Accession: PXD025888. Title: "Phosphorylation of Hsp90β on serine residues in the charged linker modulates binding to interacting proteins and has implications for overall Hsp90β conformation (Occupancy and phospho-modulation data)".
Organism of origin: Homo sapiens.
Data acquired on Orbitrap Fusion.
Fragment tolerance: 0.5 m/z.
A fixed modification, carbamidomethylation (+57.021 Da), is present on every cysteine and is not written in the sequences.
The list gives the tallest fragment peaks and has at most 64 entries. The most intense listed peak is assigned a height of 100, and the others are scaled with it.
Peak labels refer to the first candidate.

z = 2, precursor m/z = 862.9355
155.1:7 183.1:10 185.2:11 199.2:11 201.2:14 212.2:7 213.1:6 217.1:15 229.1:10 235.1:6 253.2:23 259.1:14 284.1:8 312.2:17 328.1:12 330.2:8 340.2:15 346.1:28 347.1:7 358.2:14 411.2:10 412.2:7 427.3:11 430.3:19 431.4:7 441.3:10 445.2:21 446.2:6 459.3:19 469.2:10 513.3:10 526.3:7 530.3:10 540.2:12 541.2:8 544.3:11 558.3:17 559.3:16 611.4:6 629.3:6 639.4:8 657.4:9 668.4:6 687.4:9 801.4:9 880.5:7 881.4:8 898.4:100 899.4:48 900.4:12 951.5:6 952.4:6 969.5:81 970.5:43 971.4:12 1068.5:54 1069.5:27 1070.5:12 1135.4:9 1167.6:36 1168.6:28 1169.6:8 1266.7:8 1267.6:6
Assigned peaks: 155.1 y1, 430.3 y4, 559.3 y5, 687.4 y6, 801.4 y7, 898.4 y8, 969.5 y9, 1068.5 y10, 1167.6 y11, 1266.7 y12, 201.2 b2, 330.2 b3, 459.3 b4, 558.3 b5, 657.4 b6, 880.5 y8-H2O, 881.4 y8-NH3, 951.5 y9-H2O, 183.1 b2-H2O, 312.2 b3-H2O, 441.3 b4-H2O, 540.2 b5-H2O, 639.4 b6-H2O, 530.3 a5, 629.3 a6, 899.4 y8+i, 970.5 y9+i, 1069.5 y10+i, 1168.6 y11+i
Sequence: LSEEVVVAPNQESGMK(+8)
Estimated confidence: 0.99
Molecular formula: C66[13C]6H121N17[15N]2O27S
Theoretical neutral mass: 1723.8542 Da
Bonds covered: 12 of 15
Protein match: Zinc finger CCCH domain-containing protein 14 (ZC3H14, Q6PJT7)
Location: 474-489
Protein's organism: Homo sapiens